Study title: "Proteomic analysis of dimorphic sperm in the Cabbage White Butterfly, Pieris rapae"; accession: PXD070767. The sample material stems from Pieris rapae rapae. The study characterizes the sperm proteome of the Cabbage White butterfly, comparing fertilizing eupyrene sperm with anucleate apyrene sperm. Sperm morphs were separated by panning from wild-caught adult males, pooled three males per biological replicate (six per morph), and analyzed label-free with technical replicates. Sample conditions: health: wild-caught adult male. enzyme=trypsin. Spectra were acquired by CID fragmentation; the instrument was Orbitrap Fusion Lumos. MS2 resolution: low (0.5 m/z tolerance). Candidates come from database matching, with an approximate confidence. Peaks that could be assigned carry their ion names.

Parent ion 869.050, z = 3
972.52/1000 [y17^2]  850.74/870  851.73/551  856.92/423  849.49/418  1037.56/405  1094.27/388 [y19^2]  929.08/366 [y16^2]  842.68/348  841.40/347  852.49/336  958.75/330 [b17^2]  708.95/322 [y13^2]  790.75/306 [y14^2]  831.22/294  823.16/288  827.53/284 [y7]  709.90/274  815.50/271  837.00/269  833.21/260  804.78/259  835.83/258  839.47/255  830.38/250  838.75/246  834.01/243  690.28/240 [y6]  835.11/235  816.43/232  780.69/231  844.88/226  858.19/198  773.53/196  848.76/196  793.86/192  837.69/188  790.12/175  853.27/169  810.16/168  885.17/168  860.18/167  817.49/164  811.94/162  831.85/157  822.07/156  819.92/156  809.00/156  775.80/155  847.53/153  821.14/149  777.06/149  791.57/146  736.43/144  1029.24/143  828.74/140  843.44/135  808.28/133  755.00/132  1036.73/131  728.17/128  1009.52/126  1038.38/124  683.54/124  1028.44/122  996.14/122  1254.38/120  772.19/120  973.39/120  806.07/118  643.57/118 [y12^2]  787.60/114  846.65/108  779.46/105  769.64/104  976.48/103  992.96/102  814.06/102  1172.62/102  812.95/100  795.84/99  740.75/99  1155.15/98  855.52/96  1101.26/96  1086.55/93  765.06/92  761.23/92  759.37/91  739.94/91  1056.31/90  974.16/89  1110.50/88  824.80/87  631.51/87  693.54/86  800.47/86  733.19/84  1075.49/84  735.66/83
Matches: {"VGDFNESNYYMEGNTGHPVFATR": "90%"}
Calculated mass: 2604.1340 Da; Cleavages seen: 8 of 22; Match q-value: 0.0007; Stretches of unproven order: V1-F4, N5-E6, N8-Y9, E12-G16, P18-R23